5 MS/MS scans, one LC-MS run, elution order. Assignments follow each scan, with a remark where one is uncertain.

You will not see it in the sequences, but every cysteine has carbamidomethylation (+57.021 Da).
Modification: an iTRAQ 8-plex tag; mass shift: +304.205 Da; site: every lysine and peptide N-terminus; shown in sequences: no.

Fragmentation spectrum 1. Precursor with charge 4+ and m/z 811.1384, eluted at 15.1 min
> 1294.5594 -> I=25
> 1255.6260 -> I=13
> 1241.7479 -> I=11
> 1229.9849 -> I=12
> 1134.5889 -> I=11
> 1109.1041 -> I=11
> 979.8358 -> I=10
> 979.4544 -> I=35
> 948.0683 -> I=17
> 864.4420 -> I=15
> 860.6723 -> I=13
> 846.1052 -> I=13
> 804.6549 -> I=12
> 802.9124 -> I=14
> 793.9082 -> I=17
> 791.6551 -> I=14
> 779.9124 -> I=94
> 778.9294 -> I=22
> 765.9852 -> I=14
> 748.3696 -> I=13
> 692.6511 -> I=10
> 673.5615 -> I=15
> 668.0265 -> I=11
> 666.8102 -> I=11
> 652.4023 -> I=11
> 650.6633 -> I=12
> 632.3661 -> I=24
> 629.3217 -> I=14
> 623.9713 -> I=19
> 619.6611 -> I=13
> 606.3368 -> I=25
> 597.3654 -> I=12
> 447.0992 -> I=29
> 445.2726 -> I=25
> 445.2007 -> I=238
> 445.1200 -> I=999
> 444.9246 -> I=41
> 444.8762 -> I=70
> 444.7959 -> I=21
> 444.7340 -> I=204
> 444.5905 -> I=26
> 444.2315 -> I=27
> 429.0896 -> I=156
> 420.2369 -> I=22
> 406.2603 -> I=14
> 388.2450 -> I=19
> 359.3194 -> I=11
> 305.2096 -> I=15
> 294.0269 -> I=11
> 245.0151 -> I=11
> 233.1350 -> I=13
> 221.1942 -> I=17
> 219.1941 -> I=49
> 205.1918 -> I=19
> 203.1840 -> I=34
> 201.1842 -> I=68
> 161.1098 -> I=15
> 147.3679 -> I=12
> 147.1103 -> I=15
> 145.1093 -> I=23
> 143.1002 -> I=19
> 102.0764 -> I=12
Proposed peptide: unidentified

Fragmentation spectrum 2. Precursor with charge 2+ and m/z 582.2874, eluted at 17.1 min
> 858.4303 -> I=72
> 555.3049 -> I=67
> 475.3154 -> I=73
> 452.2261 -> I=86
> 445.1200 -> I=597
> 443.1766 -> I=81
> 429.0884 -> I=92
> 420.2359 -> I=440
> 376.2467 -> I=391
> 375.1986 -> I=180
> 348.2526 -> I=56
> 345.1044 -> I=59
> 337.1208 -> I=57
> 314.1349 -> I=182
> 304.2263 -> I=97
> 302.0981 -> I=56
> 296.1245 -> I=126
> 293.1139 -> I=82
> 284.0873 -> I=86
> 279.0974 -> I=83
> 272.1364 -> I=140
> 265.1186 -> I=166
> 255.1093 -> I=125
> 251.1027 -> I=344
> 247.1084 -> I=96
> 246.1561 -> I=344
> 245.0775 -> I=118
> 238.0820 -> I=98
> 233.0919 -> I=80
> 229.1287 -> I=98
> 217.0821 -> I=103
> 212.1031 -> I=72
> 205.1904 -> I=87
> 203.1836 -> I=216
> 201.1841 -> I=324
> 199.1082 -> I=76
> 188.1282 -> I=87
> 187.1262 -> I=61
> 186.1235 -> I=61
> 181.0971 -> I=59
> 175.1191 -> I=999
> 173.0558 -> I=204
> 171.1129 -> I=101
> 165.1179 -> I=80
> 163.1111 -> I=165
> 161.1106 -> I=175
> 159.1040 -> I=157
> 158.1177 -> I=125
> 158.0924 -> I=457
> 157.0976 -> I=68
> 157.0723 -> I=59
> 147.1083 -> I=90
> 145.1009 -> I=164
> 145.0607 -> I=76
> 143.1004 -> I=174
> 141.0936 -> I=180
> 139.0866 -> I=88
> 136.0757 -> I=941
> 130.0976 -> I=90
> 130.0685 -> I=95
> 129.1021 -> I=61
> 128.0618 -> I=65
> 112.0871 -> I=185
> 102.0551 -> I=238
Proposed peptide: unknown

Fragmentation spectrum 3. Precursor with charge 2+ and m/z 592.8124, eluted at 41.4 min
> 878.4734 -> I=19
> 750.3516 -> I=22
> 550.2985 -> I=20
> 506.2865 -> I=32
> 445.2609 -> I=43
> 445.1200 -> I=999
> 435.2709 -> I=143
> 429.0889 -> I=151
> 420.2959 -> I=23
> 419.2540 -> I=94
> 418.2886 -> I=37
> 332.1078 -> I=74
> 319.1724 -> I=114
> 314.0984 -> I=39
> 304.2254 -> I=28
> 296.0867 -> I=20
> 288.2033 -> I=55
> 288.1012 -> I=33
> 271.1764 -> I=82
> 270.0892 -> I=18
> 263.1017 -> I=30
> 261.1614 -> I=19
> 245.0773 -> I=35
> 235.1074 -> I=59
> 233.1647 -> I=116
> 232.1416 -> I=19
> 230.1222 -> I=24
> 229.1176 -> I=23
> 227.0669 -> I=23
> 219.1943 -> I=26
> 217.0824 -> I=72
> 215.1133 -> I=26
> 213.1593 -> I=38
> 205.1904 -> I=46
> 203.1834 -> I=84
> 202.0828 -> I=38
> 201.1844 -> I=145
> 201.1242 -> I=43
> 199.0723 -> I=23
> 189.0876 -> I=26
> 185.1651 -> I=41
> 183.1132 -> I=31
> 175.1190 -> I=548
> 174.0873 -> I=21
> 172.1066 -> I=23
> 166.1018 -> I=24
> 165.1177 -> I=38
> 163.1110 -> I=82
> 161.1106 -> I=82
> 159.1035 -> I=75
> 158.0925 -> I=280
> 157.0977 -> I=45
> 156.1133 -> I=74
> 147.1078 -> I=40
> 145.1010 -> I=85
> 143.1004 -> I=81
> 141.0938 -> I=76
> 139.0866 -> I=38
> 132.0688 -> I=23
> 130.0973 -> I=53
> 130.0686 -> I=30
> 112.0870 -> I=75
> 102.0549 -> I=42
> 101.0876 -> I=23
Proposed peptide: NSEDFLR - probable
PTMs: only the fixed ones
Error: -3.2 ppm
Intensity explained: 31%
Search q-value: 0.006
Labelled peaks:
mz,ion
175.1190,y(1)+
158.0925,y(1)-NH3+
435.2709,y(3)+
419.2540,b(1)+
271.1764,y(2)-NH3+
112.0870,imm. R-NH3
332.1078,int. SED
288.2033,y(2)+
102.0549,imm. E
314.0984,int. SED-H2O
506.2865,b(2)+
750.3516,b(4)+
550.2985,y(4)+

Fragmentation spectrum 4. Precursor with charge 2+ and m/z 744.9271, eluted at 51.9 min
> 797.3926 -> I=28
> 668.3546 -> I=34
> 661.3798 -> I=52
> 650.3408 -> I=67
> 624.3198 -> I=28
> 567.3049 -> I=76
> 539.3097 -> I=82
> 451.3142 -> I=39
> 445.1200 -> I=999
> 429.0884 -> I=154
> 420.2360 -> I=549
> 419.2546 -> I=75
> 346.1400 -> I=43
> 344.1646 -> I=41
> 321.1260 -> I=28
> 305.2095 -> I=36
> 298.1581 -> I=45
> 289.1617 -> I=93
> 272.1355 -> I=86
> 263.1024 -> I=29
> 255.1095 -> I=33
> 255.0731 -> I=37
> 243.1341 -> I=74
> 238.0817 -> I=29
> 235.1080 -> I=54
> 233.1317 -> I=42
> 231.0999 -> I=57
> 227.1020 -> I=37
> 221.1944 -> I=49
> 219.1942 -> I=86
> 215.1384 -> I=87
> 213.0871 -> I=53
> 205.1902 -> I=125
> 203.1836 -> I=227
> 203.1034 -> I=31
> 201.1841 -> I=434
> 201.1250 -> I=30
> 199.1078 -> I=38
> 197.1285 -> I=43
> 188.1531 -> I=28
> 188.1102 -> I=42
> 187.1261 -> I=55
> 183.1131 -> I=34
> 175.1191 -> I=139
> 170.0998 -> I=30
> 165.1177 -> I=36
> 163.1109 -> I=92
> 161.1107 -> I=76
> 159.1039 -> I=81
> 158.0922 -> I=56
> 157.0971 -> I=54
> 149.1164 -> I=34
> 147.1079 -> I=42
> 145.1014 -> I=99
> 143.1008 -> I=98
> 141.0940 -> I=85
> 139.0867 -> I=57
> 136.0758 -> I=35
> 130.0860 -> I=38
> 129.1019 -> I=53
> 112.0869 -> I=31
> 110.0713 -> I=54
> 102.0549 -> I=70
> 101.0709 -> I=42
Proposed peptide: not identified

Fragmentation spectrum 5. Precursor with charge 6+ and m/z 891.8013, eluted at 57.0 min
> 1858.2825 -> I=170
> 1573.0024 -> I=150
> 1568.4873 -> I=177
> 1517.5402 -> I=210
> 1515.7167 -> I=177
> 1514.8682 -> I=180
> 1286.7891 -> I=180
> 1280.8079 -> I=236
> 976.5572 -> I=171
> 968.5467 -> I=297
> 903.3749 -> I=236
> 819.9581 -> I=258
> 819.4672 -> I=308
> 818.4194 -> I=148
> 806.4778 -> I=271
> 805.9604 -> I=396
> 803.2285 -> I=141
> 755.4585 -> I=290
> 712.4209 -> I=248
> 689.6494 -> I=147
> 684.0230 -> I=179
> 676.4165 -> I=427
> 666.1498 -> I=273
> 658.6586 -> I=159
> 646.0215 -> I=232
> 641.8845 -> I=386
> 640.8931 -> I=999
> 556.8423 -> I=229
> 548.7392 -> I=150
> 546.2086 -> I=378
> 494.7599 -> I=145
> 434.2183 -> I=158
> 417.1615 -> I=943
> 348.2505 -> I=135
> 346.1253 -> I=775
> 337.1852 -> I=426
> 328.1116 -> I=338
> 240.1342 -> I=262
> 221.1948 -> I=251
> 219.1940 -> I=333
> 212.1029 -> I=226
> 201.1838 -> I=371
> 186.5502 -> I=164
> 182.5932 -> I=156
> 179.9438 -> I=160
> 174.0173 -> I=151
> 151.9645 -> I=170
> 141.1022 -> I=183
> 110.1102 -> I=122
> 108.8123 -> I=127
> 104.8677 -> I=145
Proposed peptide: not identified

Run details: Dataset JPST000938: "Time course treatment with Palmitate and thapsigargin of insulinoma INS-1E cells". Taxon: Rattus rattus. The sample: material: INS-1E insulinoma cells; strain: INS-1E. The proteins underwent trypsin digestion. MS/MS on LTQ Orbitrap Velos, fragmentation by HCD.